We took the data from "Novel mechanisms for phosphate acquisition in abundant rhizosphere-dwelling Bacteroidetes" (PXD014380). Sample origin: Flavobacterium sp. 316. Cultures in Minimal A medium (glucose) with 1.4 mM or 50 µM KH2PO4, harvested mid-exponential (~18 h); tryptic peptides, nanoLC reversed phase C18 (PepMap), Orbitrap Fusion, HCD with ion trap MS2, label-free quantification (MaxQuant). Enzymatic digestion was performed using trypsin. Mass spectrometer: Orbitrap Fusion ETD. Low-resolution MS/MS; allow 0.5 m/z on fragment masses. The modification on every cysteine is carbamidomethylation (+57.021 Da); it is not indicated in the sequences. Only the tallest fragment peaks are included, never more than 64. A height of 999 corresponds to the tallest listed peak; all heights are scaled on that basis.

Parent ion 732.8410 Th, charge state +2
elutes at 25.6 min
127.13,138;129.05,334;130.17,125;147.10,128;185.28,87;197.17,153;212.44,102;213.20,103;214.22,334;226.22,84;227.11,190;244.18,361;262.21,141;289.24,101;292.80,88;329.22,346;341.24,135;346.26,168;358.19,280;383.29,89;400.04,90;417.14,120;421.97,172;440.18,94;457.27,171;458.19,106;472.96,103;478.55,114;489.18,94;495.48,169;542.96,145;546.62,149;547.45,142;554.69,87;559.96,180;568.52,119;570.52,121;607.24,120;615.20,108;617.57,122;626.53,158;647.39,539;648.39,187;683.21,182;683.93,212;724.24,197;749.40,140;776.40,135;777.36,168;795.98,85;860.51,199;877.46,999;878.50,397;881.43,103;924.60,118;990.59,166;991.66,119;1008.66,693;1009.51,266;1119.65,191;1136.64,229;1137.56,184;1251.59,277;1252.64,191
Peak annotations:
y7 877.46
y8 1008.66
y5 647.39
y7 M+1 878.50
y2-NH3 244.18
b3 329.22
y1-H2O 129.05
b2 214.22
y10 1251.59
y8 M+1 1009.51
y9 1136.64
y7-NH3 860.51
y10 M+1 1252.64
y5 M+1 648.39
y9 M+1 1137.56
b4 457.27
y10^2+ 626.53
b2-NH3 197.17
y6 776.40
y1 147.10
b4-NH3 440.18
Call: VNDQMTETERNK 0.99
Chemical formula: C57H97N19O24S; Calculated mass: 1463.6675 Da; Precursor error: -0.0 ppm; Observed mass: 1463.667 Da